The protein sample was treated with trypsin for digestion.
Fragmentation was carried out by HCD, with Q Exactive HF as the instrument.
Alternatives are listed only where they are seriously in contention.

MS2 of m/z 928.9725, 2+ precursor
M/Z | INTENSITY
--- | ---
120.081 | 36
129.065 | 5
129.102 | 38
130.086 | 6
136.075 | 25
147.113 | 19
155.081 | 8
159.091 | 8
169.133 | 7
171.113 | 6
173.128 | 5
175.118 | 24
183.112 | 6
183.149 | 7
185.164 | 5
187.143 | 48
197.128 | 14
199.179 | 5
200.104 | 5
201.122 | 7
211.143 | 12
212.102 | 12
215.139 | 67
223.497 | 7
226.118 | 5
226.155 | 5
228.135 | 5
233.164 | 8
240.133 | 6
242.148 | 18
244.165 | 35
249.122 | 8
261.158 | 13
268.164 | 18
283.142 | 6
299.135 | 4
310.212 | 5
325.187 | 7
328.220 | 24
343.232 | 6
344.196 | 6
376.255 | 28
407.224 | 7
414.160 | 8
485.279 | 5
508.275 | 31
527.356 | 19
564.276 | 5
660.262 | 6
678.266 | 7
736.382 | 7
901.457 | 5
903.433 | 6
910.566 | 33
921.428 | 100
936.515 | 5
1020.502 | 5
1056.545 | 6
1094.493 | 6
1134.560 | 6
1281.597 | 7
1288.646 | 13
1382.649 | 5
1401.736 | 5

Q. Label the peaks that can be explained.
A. y1 = 147.113 | y2 = 244.165 | y3 = 407.224 | y4 = 508.275 | y9 = 921.428 | y10 = 1020.502 | y12 = 1281.597 | y13 = 1382.649 | b2 = 215.139 | b3 = 328.220 | b8 = 936.515 | y1-H2O = 129.102 | y1-NH3 = 130.086 | y2-H2O = 226.155 | y9-H2O = 903.433 | b2-H2O = 197.128 | b3-H2O = 310.212 | a2 = 187.143 | int PG = 155.081 | int LF-CO = 233.164 | int FT = 249.122 | int LF = 261.158 | int PGSG = 299.135 | int PGSGN[+0.9840] = 414.160 | imm(F) = 120.081 | imm(Y) = 136.075

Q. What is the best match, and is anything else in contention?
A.
* TLLFTFNVPGSGN[+0.9840]TYPK (confidence 95%)